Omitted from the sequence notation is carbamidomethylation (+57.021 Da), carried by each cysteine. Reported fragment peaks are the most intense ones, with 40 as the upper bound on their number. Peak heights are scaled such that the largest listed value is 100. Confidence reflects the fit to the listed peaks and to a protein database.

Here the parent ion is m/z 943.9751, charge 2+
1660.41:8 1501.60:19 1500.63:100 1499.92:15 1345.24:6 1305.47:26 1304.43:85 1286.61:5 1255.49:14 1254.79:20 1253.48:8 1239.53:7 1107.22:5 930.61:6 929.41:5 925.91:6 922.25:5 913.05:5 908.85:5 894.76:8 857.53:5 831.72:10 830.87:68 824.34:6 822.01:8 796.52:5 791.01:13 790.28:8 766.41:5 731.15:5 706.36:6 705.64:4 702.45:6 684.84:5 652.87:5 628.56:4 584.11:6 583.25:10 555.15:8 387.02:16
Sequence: LLCPVPDSSTLEEAEVK
ID confidence: 0.90
Mods: only the fixed ones | Formula: C81H135N19O30S | Calculated mass: 1885.9343 Da | Precursor mass error: +0.7 ppm | Explained intensity: 62% | Source protein: Ubiquitin carboxyl-terminal hydrolase 40 (Usp40, Q8BWR4) | Location: 809-825 | Species: Mus musculus
Interpreted peaks: 1500.63 is y14 | 1304.43 is y12 | 830.87 is y15 2+ | 1305.47 is y12 isotope | 1501.60 is y14 isotope | 387.02 is b3 | 583.25 is b5 | 822.01 is y15-H2O 2+ | 555.15 is a5 | 702.45 is y13 2+ | 652.87 is y12 2+

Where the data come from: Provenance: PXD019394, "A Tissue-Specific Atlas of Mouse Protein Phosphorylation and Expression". Material from Mus musculus was analysed. Recorded for this sample: run type: fraction series; material: testis; extract: phosphopeptides, SCX-IMAC enrichment; fraction: 6. Proteolytic enzyme: trypsin. Acquisition: CID on LTQ Orbitrap. MS2 resolution: low (0.5 m/z tolerance).